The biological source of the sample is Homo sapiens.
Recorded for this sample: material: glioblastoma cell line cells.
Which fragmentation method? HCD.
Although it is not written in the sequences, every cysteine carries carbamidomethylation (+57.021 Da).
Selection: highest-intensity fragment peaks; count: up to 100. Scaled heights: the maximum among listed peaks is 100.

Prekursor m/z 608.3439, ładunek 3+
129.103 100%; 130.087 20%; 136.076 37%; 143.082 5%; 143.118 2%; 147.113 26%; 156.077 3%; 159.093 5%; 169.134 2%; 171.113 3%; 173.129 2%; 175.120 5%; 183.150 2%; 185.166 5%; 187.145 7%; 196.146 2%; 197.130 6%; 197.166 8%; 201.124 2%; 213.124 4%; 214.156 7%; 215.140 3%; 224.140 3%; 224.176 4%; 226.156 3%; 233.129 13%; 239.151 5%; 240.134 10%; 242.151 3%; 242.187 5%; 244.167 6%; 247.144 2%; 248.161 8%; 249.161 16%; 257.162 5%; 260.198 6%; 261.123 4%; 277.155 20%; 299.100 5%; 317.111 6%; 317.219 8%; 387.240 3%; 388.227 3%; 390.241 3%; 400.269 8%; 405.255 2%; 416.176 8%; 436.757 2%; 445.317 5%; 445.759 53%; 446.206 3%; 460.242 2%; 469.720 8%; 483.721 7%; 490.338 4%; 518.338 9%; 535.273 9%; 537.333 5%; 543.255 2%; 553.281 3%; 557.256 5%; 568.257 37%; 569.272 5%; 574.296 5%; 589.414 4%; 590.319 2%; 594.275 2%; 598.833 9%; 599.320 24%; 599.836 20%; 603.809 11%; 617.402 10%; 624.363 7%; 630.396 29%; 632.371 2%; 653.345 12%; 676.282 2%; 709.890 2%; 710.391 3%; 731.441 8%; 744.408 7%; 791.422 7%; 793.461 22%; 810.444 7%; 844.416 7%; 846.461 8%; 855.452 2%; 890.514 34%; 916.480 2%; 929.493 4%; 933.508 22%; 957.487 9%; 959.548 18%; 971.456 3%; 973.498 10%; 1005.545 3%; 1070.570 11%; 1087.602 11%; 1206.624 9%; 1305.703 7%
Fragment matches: {"129.103": "y1-H2O", "130.087": "y1-NH3", "136.076": "imm. Y", "147.113": "y1", "224.176": "b2-H2O", "242.187": "b2", "260.198": "y2", "317.111": "internal GGSD", "317.219": "y3", "387.240": "b3-H2O", "388.227": "b3-NH3", "390.241": "internal LYI", "405.255": "b3", "445.317": "y4", "445.759": "y8^2", "446.206": "internal PYGQ", "490.338": "a4", "518.338": "b4", "589.414": "a5", "603.809": "y12^2", "617.402": "b5", "630.396": "y6", "653.345": "y13^2", "709.890": "y14^2", "710.391": "y14^2 13C", "731.441": "b7", "791.422": "y15^2", "793.461": "y7", "890.514": "y8", "916.480": "b9-NH3", "933.508": "b9", "1005.545": "y9", "1206.624": "y12", "1305.703": "y13"}
Proposed sequence: KLYIVGGSDPYGQKGLK
Chance of being right: 99%
Molecular formula: C84H135N21O24 | Precursor error: +6.0 ppm | Bond coverage: 13 of 16 | From protein: Influenza virus NS1A-binding protein (IVNS1ABP, Q9Y6Y0) | Residues: 464-480